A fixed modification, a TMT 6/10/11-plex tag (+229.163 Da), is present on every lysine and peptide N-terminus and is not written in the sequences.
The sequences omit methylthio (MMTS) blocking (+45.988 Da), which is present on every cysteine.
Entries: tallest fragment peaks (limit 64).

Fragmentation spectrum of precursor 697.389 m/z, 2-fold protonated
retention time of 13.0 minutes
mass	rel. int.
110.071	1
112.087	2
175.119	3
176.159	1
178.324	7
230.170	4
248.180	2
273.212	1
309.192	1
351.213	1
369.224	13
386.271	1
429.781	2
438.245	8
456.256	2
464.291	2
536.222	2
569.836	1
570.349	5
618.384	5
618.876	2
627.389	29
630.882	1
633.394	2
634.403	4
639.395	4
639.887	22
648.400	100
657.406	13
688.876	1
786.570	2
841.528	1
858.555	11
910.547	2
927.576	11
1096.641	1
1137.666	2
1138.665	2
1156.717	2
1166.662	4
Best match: RKDS[Phospho]PPR
How sure: 98%
Theoretical neutral mass: 1392.7644 Da; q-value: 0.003; From protein: E3 ubiquitin-protein ligase RBBP6 (Rbbp6, P97868); Protein positions: 1498-1504; Organism: Mus musculus; Measured neutral mass: 1392.763 Da; Order not fixed by the main ion series: K2-D3
Interpreted peaks:
112.09	imm R-NH3
175.12	y(1)
230.17	intact tag
351.21	y(3)-H2O
369.22	y(3)
386.27	b(1)
438.25	y(4)-H3PO4
464.29	b(4)-H3PO4^2+
536.22	y(4)
648.40	parent-H3PO4^2+
688.88	parent-NH3^2+
841.53	b(3)-NH3
858.56	b(3)
927.58	b(4)-H3PO4

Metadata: Sample species: Mus musculus. The peptides result from digestion with trypsin. The mass spectrometer was Orbitrap Fusion Lumos.